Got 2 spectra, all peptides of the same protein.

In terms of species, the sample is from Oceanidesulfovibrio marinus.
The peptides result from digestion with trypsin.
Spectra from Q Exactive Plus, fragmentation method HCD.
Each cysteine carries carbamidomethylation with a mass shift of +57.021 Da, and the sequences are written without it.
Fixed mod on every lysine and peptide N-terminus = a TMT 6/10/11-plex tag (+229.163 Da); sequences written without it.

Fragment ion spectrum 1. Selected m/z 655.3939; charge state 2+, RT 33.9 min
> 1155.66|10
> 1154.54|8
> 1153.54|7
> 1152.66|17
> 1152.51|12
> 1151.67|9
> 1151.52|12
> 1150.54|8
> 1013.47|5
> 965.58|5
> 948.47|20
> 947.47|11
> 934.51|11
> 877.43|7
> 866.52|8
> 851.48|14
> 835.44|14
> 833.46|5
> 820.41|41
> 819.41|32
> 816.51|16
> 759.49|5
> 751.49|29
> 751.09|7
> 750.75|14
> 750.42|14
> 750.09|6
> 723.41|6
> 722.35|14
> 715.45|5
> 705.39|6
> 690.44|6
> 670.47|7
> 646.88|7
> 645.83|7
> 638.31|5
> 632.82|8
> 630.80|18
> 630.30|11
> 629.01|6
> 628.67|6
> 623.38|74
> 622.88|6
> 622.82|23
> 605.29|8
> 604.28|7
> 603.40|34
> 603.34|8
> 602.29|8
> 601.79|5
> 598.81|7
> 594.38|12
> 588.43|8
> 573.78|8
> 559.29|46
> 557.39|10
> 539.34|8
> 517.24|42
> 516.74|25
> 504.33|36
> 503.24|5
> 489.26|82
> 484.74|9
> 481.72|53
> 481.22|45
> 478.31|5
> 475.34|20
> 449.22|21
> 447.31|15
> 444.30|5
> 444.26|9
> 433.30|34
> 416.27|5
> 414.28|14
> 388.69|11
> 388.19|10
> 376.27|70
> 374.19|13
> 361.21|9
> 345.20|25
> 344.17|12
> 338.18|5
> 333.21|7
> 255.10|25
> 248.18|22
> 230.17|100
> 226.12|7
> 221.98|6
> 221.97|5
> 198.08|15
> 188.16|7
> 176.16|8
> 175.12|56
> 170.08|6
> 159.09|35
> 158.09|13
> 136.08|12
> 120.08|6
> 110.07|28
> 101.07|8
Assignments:
* 376.27 = y1
* 475.34 = y2
* 588.43 = y3
* 751.49 = y4
* 866.52 = y5
* 965.58 = y6
* 345.20 = b1
* 444.26 = b2
* 559.29 = b3
* 722.35 = b4
* 835.44 = b5
* 934.51 = b6
* 416.27 = a2
* 646.88 = precursor-NH3^2+
* 136.08 = Y immonium
* 230.17 = whole tag
Leading candidate: DVDYIVK
Estimated confidence: 0.99
Looks chimeric with: FM[+15.9949]GGHADALGGVVAGK (3+), giving y2 433.30, y3 504.33, y4 603.40, b4 638.31, y6 759.49, y7 816.51

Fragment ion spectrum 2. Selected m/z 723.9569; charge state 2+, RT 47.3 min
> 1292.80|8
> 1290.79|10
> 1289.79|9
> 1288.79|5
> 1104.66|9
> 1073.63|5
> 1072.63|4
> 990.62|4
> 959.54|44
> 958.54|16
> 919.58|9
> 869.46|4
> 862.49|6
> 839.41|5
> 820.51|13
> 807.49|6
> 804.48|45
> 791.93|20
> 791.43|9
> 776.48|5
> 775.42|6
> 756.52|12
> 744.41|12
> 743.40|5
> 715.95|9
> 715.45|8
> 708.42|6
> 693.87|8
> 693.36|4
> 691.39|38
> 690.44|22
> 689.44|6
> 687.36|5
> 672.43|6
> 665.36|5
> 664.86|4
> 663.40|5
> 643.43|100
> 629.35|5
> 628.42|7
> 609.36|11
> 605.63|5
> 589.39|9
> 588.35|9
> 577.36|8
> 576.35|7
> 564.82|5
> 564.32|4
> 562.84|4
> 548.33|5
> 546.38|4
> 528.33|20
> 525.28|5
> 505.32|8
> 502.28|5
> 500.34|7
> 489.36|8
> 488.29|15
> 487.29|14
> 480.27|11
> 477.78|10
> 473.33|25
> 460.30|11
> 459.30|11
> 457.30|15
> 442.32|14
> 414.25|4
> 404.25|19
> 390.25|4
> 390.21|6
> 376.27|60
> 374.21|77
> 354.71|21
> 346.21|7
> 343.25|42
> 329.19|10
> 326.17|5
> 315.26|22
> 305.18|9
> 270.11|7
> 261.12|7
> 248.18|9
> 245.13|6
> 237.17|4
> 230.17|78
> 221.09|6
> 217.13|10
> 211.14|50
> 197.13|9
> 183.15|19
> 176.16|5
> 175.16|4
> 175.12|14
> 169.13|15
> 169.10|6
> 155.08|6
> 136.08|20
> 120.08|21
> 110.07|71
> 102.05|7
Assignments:
* 376.27 = y1
* 489.36 = y2
* 546.38 = y3
* 643.43 = y4
* 756.52 = y5
* 919.58 = y6
* 990.62 = y7
* 1104.66 = y8
* 343.25 = b1
* 457.30 = b2
* 528.33 = b3
* 691.39 = b4
* 804.48 = b5
* 315.26 = a1
* 500.34 = a3
* 663.40 = a4
* 776.48 = a5
* 374.21 = internal YIP
* 136.08 = Y immonium
* 230.17 = whole tag
Leading candidate: INAYIPGLK
Estimated confidence: 0.99

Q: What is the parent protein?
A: Protein translocase subunit SecA (secA, A0A6P1ZP92).

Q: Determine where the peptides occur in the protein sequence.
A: INAYIPGLK (239-247), DVDYIVK (305-311).

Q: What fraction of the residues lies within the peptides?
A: A total of 16 of 839 residues (2%).